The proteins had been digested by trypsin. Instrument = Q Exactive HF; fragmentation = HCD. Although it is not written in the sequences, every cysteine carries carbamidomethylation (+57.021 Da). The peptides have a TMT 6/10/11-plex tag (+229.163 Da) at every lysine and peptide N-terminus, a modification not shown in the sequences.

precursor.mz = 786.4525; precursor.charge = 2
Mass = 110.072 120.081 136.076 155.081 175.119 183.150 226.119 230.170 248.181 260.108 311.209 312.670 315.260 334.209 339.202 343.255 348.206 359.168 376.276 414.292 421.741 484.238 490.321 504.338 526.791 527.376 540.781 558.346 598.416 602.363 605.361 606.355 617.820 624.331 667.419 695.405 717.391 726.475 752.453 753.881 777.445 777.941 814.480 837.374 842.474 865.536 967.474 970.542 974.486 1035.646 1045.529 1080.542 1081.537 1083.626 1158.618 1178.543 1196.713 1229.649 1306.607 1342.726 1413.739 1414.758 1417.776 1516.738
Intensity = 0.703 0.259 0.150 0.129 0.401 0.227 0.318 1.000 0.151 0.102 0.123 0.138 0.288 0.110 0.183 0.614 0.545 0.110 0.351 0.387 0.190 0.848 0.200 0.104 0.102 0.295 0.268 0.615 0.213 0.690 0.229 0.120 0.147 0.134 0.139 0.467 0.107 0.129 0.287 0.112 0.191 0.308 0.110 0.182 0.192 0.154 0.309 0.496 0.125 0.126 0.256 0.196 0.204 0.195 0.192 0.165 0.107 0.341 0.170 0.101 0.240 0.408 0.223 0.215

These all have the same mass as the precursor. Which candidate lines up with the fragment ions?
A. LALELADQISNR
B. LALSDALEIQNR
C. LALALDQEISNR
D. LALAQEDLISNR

D.

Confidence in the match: near certain
Marked peaks:
- 175.119: y1+
- 230.170: tag ion
- 315.260: a1+
- 343.255: b1+
- 359.168: y3-NH3+
- 414.292: b2+
- 527.376: b3+
- 598.416: b4+
- 602.363: y5+
- 717.391: y6+
- 726.475: b5+
- 777.445: precursor-H2O++
- 777.941: precursor-NH3++
- 970.542: b7+
- 974.486: y8+
- 1045.529: y9+
- 1083.626: b8+
- 1158.618: y10+
- 1196.713: b9+
- 1229.649: y11+